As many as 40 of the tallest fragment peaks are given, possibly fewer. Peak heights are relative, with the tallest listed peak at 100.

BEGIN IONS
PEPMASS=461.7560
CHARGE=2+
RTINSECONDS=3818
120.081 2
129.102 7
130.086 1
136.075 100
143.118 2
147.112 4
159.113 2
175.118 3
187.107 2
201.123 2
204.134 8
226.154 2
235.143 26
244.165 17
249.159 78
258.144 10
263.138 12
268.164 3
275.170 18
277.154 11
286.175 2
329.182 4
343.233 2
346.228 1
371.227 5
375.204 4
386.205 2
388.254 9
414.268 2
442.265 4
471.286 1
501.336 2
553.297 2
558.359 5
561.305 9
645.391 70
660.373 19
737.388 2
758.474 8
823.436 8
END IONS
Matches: {"VYVSVMPK": "99%"}
Mods: none | Monoisotopic mass: 921.4994 Da | Intensity explained: 46% | Stretches of unproven order: S4-V5
Explained peaks: 147.112: y1 | 244.165: y2 | 375.204: y3 | 561.305: y5 | 660.373: y6 | 823.436: y7 | 263.138: b2 | 129.102: y1-H2O | 130.086: y1-NH3 | 226.154: y2-H2O | 235.143: a2 | 159.113: internal-VS-CO | 187.107: internal-VS | 268.164: internal-VSV-H2O | 286.175: internal-VSV | 136.075: imm Y
Likely interfering peptide: YISGIIAGK, charge 2, m/z 461.27; its peaks: 204.134: y2 | 275.170: y3 | 277.154: b2 | 388.254: y4 | 501.336: y5 | 558.359: y6 | 645.391: y7 | 758.474: y8

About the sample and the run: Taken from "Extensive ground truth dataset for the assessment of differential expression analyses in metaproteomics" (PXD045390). The digest was prepared with trypsin. The instrument in this experiment was Orbitrap Exploris 480; ions were fragmented by HCD.